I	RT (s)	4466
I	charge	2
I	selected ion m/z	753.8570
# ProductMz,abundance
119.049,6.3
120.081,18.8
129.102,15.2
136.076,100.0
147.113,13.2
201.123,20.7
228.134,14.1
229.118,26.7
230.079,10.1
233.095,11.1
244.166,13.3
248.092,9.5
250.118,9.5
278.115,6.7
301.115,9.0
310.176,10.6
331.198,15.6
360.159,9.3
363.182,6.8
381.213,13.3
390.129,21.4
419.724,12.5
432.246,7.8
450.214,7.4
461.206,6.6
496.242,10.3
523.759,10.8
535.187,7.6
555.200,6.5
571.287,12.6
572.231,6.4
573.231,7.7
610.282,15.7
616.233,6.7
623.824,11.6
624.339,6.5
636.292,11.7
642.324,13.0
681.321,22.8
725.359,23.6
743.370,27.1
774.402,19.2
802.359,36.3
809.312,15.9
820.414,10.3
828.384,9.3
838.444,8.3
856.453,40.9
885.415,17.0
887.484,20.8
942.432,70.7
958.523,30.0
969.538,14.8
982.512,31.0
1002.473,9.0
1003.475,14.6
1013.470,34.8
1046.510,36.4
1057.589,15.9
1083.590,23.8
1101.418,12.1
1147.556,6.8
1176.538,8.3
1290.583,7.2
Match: DLMTPEALWAM(ox)GR
P(correct): 90%
Alternative assignments: none
PTMs: oxidation on M11; Elemental formula: C65H103N17O20S2; Matched intensity: 16%; Bonds covered: 6 of 12; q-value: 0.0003; From protein: Prolyl oligopeptidase family protein (PBR_2222, D8DWZ4); Position in protein: 12-24; Observed mass: 1505.699 Da
Peak assignments:
450.214	y4
636.292	y5 +W
820.414	y7 +AL
1046.510	y9 +PE
523.759	y9^2
1147.556	y10 +T
229.118	b2 +DL
360.159	b3 +M
461.206	b4 +T
982.512	y9-CH4SO
201.123	a2
Likely interfering peptide: KNDNVATILNYAGGFANDAYK, charge 3, m/z 753.70; its peaks: y1 147.113, y2 310.176, y3 381.213, y4 496.242, b5 571.287, y5 610.282, b6 642.324, y6 681.321, b7 743.370, y7 828.384, b8 856.453, y8 885.415, y9 942.432, b9 969.538, y10 1013.470, y11 1176.538, y12 1290.583

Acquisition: The sample was obtained from Segatella baroniae B14. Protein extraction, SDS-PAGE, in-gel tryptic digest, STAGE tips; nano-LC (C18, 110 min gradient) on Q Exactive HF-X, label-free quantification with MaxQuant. Experimental condition: strain: B14; material: cells; medium: M2-B. Digest: trypsin. Acquired with HCD fragmentation.